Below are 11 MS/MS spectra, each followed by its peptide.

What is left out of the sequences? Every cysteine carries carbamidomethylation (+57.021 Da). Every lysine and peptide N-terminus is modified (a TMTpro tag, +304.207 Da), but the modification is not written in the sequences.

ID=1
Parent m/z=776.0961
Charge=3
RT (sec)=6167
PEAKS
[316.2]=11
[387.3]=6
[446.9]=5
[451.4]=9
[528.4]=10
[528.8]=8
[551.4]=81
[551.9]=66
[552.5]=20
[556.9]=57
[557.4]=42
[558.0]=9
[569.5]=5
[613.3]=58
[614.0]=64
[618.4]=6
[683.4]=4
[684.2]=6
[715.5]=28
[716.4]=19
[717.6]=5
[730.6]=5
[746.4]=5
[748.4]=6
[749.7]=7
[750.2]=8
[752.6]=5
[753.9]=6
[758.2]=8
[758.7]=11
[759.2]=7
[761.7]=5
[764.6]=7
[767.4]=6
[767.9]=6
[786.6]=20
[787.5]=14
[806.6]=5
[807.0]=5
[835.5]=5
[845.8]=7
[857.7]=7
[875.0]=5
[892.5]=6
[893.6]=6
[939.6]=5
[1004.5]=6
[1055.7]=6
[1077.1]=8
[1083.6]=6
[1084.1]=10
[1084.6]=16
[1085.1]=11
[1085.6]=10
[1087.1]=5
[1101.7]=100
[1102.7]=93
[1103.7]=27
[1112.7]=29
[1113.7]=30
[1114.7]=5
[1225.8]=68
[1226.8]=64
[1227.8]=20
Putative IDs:
  LPVDYYGIPFAAPTALASR (prob. 0.99)
Calculated mass: 2325.2694 Da
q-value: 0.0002
Neutral mass: 2325.266 Da
Explained peaks:
y3-17	316.2
b6(2+)	528.4
y11(2+)	551.4
b7(2+)	556.9
y6	618.4
y7	715.5
y8	786.6
b12(2+)	806.6
b5	892.5
b6	1055.7
b18(2+)	1077.1
y11-18	1083.6
a7 or y11-17	1084.6
y11	1101.7
b7	1112.7
b8	1225.8
b8 iso1	1226.8

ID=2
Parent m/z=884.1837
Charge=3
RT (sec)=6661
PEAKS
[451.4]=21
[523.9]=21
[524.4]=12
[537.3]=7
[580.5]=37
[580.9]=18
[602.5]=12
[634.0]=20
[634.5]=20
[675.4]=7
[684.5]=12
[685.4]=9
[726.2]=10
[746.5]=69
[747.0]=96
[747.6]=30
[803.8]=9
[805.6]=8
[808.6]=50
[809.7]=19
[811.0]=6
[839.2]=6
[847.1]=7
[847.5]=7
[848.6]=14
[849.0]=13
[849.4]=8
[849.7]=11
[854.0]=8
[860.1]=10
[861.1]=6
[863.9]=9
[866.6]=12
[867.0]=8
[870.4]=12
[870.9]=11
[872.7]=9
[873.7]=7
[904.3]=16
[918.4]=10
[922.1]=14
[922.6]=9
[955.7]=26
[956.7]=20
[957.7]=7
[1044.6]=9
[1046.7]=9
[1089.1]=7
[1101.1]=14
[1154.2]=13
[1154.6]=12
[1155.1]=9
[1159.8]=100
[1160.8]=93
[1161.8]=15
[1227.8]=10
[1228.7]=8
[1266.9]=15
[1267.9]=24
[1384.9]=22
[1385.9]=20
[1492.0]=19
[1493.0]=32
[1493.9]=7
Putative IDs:
  ALLTTNQLPQPDVFPLFK (prob. 0.90)
Calculated mass: 2649.5391 Da
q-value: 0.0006
Neutral mass: 2649.529 Da
Explained peaks:
y1	451.4
y2-18	580.5
b3	602.5
y8(2+)	634.0
y10(2+)	746.5
y4	808.6
y4 iso1	809.7
b13(2+)	848.6
y12(2+)	867.0
b14(2+)	922.1
y5	955.7
y5 iso1	956.7
b7	1046.7
b8	1159.8
y8	1266.9
b10	1384.9
b10 iso1	1385.9
y10	1492.0

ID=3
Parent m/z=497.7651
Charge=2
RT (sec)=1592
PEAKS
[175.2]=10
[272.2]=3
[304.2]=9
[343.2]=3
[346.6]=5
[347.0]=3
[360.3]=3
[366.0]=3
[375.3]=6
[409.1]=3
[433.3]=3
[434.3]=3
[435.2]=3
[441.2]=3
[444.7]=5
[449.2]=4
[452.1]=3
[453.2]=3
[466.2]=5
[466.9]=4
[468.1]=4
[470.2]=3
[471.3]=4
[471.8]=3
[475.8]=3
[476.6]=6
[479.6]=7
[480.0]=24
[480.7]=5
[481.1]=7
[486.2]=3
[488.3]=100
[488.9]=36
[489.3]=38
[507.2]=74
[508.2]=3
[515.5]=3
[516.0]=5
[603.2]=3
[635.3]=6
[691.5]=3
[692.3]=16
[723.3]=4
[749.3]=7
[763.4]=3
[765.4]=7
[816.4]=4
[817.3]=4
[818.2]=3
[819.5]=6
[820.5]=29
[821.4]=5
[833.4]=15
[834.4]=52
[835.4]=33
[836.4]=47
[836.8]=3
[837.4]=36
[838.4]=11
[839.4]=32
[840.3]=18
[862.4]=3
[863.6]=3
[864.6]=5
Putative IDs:
  SDGAGGAR (prob. 0.99)
Calculated mass: 993.5164 Da
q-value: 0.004
Neutral mass: 993.516 Da
Explained peaks:
y1	175.2
y4-17	343.2
y4	360.3
y6-17	471.3
y6	488.3
p-18(2+)	488.9
b2	507.2
b2 iso1	508.2
b4	635.3
b5	692.3
b6	749.3
b7	820.5
b7 iso1	821.4

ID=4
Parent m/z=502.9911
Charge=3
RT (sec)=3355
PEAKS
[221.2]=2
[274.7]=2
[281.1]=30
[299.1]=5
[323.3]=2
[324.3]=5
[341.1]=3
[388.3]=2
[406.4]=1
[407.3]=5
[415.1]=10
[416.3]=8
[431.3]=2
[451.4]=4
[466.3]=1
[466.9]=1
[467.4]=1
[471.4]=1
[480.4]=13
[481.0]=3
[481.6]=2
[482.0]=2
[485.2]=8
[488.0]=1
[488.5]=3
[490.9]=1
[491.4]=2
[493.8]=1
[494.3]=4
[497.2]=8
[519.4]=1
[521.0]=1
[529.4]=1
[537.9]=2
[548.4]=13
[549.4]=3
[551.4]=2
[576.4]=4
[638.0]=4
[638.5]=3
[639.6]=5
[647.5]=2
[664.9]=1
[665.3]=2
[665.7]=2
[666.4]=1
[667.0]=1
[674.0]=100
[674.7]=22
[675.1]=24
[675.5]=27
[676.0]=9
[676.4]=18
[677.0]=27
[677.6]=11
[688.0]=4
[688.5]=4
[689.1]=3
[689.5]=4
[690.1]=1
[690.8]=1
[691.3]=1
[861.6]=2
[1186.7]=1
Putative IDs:
  TLGVQRPK (prob. 0.90)
Calculated mass: 1505.9539 Da
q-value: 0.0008
Neutral mass: 1505.951 Da
Explained peaks:
y1	451.4
b6(2+)	480.4
p-18(3+)	497.2
y2	548.4
y2 iso1	549.4
b3	576.4
b4	675.5

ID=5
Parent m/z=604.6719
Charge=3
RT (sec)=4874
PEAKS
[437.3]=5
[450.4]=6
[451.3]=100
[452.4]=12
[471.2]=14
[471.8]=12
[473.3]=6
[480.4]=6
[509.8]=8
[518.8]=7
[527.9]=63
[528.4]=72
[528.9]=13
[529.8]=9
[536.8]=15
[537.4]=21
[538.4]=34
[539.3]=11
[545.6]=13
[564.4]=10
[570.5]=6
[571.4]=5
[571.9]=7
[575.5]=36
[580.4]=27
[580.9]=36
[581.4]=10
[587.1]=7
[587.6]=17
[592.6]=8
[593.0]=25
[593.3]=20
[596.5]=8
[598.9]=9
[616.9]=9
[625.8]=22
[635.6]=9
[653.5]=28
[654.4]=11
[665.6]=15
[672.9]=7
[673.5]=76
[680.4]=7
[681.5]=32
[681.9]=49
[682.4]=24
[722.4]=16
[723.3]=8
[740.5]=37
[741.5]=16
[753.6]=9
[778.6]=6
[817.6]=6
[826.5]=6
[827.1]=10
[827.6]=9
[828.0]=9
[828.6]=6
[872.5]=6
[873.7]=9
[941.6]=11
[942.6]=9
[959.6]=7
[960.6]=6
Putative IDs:
  SGYFLSISDSK (prob. 0.99)
Calculated mass: 1810.9962 Da
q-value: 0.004
Neutral mass: 1810.994 Da
Explained peaks:
y1	451.3
y1 iso1	452.4
y6(2+) or b6-18(2+)	471.2
b6(2+)	480.4
b7(2+)	536.8
y2	538.4
y2 iso1	539.3
b8(2+)	580.4
p-18(3+)	598.9
y3	653.5
y3 iso1	654.4
b10(2+)	681.5
y4-18	722.4
y4-18 iso1	723.3
y4	740.5
y4 iso1	741.5
b5	872.5
b6	959.6

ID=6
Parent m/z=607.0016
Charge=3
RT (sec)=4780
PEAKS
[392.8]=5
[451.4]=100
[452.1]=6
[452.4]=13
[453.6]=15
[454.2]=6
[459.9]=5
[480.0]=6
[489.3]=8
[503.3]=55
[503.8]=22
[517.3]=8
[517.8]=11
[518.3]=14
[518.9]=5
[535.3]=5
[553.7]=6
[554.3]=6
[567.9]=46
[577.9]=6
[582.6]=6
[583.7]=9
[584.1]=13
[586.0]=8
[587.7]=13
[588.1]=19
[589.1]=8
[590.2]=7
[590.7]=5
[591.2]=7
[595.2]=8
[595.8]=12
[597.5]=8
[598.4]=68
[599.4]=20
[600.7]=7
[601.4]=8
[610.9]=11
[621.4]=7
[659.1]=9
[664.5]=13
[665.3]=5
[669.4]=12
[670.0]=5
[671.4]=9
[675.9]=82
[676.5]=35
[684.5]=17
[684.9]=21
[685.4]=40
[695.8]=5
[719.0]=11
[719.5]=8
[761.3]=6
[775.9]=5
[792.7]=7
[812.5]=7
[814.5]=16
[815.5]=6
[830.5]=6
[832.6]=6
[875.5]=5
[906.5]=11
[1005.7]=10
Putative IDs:
  MNLENVESFK (prob. 0.99)
Calculated mass: 1817.9843 Da
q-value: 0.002
Neutral mass: 1817.983 Da
Explained peaks:
y1	451.4
b5(2+)	453.6
b6(2+)	503.3
b7(2+)	567.9
y2	598.4
y2 iso1	599.4
b9-18(2+)	675.9
b9(2+)	684.9
y3	685.4
y4	814.5
y4 iso1	815.5
b5	906.5
b6	1005.7

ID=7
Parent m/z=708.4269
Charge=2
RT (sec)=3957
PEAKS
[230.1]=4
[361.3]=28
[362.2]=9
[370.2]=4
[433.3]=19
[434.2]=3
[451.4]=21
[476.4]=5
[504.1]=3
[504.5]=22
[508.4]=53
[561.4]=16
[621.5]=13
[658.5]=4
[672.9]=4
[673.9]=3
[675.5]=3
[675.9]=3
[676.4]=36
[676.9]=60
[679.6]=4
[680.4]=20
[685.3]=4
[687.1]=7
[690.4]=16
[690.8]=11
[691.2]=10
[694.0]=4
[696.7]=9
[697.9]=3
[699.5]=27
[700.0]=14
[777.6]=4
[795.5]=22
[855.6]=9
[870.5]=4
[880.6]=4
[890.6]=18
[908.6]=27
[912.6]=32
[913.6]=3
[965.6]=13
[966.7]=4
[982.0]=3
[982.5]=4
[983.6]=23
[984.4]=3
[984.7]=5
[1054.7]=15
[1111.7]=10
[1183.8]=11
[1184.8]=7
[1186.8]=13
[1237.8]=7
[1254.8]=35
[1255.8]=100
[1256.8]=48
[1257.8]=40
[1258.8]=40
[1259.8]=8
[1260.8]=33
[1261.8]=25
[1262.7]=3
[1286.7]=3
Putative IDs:
  GAAGFSIGK (prob. 0.99)
Calculated mass: 1414.8429 Da
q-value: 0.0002
Neutral mass: 1414.839 Da
Explained peaks:
b2	433.3
b2 iso1	434.2
y1	451.4
a3	476.4
b3	504.5
y2	508.4
b4	561.4
y3	621.5
a5	680.4
b5-18	690.4
p-18(2+)	699.5
b6-18	777.6
b6	795.5
y5	855.6
a7	880.6
b7-18	890.6
b7	908.6
y6	912.6
y6 iso1	913.6
b8	965.6
y7	983.6
y8	1054.7

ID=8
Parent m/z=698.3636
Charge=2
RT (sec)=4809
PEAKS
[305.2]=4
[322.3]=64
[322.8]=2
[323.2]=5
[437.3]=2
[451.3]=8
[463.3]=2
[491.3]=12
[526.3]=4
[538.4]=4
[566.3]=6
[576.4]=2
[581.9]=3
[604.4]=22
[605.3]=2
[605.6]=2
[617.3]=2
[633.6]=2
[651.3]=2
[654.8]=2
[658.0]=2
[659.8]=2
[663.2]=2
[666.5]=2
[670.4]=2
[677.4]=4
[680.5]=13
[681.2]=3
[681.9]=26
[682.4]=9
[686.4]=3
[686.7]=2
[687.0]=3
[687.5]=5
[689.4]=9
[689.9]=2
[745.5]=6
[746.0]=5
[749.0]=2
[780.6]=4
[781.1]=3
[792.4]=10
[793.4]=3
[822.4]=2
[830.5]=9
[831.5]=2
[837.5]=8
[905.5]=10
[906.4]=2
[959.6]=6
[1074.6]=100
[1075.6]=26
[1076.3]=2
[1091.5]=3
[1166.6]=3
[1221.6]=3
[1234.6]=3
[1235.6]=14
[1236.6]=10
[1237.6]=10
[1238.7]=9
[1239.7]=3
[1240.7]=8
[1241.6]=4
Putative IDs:
  WLPEEDFR (prob. 0.99)
Calculated mass: 1394.7155 Da
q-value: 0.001
Neutral mass: 1394.713 Da
Explained peaks:
y2-17	305.2
y2	322.3
y3	437.3
a1	463.3
b1	491.3
y4	566.3
a2	576.4
b2	604.4
b2 iso1	605.3
y5-18	677.4
p-18(2+)	689.4
y6	792.4
y6 iso1	793.4
b4	830.5
b4 iso1	831.5
y7	905.5
y7 iso1	906.4
b5	959.6
b6	1074.6
b6 iso1	1075.6
b7	1221.6

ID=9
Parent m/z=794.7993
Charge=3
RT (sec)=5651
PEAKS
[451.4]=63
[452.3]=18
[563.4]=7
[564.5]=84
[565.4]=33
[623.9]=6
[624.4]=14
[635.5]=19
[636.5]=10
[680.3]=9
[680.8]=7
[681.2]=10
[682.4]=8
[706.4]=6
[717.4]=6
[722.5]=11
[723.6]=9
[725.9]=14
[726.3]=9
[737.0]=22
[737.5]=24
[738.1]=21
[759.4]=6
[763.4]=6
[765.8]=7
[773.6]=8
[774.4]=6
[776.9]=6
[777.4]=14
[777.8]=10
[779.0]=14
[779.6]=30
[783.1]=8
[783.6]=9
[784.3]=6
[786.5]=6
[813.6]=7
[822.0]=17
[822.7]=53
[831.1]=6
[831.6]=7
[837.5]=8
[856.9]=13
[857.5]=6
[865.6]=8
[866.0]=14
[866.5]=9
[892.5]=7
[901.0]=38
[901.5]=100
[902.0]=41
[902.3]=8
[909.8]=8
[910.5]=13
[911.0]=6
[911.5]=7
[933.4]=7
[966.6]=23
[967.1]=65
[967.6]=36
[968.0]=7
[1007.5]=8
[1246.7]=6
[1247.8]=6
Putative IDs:
  AFEVNPQGVLLTSSAIK (prob. 0.99)
Calculated mass: 2381.3815 Da
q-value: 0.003
Neutral mass: 2381.376 Da
Explained peaks:
y1	451.4
y1 iso1	452.3
y2	564.5
y2 iso1	565.4
b9(2+)	623.9
y3	635.5
y3 iso1	636.5
b10(2+)	680.3
y4	722.5
b11(2+)	737.0
b13-18(2+)	822.0
b13(2+)	831.1
a5	837.5
y14(2+)	866.5
y6-18	892.5
b15-18(2+)	901.0
y6	910.5
b16(2+)	966.6
b9	1246.7
b9 iso1	1247.8

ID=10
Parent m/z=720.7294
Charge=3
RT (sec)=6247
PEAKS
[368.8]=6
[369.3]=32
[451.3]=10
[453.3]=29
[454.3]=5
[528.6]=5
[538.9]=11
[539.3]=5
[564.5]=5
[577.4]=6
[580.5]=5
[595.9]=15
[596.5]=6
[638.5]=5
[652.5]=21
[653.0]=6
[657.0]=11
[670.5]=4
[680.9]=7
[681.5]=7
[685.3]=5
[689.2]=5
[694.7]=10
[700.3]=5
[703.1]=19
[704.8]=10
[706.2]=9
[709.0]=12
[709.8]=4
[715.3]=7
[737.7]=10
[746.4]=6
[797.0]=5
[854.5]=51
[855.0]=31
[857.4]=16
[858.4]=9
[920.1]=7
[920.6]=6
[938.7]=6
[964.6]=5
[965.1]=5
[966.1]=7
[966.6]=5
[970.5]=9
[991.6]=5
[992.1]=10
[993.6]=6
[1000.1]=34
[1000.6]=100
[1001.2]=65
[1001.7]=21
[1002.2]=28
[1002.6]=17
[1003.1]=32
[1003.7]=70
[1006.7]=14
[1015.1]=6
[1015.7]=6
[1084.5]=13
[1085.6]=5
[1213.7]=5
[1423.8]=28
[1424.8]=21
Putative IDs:
  KPLENLGMTDMFR (prob. 0.99)
Calculated mass: 2159.1728 Da
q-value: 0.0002
Neutral mass: 2159.166 Da
Explained peaks:
b1(2+)	369.3
y3	453.3
y3 iso1	454.3
b4(2+)	538.9
b5(2+)	595.9
b6(2+)	652.5
b7(2+)	680.9
b1	737.7
b8(2+)	746.4
b9(2+)	797.0
b10(2+)	854.5
y7	857.4
y7 iso1	858.4
b11(2+)	920.1
y8	970.5
b12(2+)	993.6
y9	1084.5
y9 iso1	1085.6
y10	1213.7
y12	1423.8
y12 iso1	1424.8

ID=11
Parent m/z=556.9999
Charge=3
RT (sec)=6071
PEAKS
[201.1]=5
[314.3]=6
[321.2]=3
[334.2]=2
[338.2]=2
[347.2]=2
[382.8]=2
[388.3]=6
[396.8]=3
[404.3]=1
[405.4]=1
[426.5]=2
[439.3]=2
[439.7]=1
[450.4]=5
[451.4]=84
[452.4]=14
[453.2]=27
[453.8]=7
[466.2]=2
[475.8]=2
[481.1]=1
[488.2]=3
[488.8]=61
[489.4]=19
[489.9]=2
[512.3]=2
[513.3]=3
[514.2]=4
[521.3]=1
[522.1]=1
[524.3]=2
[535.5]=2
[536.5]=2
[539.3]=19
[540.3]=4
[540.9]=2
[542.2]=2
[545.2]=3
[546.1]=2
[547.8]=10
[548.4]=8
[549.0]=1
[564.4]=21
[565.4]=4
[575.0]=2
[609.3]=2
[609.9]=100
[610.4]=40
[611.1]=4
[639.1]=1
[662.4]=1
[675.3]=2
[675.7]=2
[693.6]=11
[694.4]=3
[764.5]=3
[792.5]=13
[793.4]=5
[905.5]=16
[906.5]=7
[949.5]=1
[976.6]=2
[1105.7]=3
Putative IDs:
  VECVLAELK (prob. 0.99)
Calculated mass: 1667.9777 Da
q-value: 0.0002
Neutral mass: 1667.978 Da
Explained peaks:
b4(2+)	396.8
y1	451.4
y1 iso1	452.4
b5(2+)	453.2
y6(2+) or b6(2+)	488.8
y2	564.4
y2 iso1	565.4
b8(2+)	609.9
y3	693.6
y3 iso1	694.4
y4	764.5
b4	792.5
b4 iso1	793.4
b5	905.5
b5 iso1	906.5
b6	976.6
b7	1105.7

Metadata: The biological material was derived from Homo sapiens. Experimental condition: material: cultured cells; extract: OOPS interface (RNA-bound proteins); mixed conditions: mesothelioma patient-derived cell lines 7T, 8T, 13T and healthy primary control cells. enzyme=trypsin. The spectra come from Orbitrap Fusion Lumos, and fragmentation was by CID. Low-resolution MS/MS; allow 0.5 m/z on fragment masses.